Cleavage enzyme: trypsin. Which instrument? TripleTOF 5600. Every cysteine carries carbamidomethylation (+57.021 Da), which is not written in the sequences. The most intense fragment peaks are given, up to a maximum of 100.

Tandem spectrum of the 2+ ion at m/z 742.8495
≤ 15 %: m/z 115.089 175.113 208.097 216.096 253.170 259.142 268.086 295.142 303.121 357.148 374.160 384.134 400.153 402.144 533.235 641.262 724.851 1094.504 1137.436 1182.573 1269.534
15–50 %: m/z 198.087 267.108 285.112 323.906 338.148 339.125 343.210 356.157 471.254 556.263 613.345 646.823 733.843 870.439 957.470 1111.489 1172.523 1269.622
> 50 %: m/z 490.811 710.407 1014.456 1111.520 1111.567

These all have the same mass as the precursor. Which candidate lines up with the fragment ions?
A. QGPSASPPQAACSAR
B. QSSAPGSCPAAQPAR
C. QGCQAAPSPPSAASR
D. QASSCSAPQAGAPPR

B = QSSAPGSCPAAQPAR. Ion types: b and y; matched: 1 for A, 11 for B, 0 for C and 3 for D.

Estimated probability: 0.99
Fragment ions: 1111.520 is y11, 710.407 is y7, 870.439 is y8, 1269.622 is y13, 733.843 is prec-H2O²⁺, 556.263 is y11²⁺, 613.345 is y6, 198.087 is b2-H2O, 356.157 is b4-H2O, 343.210 is y3, 957.470 is y9, 216.096 is b2, 357.148 is b4-NH3, 374.160 is b4, 402.144 is int(PGSC), 1094.504 is y11-NH3, 1182.573 is y12